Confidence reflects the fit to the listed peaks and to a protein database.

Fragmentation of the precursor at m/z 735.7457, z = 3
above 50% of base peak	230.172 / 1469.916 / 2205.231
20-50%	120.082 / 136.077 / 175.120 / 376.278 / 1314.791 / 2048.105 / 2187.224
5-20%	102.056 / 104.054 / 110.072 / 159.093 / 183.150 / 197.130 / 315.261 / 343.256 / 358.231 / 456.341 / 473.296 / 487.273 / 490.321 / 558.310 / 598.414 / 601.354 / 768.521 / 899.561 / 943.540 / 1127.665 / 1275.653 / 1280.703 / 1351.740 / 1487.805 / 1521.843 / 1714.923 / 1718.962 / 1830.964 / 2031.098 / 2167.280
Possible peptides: {"[TMT6plex]-QEAPLVLEQVLVENK[TMT6plex] with a calcium ion in place of two protons (+37.947 Da); the site is not settled": 0.90}
Protein: DUF2059 domain-containing protein (H16_A0790, Q0KDI4)
Residues: 61-75
Organism: Cupriavidus necator
Observed mass: 2204.215 Da
Peak labels:
376.28 → y1
490.32 → y2
1718.96 → y13
358.23 → b1
487.27 → b2
558.31 → b3
1275.65 → b9
1487.81 → b11
473.30 → y2-NH3
601.35 → y3-H2O
2205.23 → prec
102.06 → imm E
230.17 → tag ion

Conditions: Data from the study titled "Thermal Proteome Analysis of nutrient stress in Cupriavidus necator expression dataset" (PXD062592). Sample source (organism): Cupriavidus necator H16. Sample conditions: strain: H16; material: cells. The peptides result from digestion with trypsin. Instrument: Q Exactive. Fragments with a clear isotope pattern were recalculated as singly charged ions.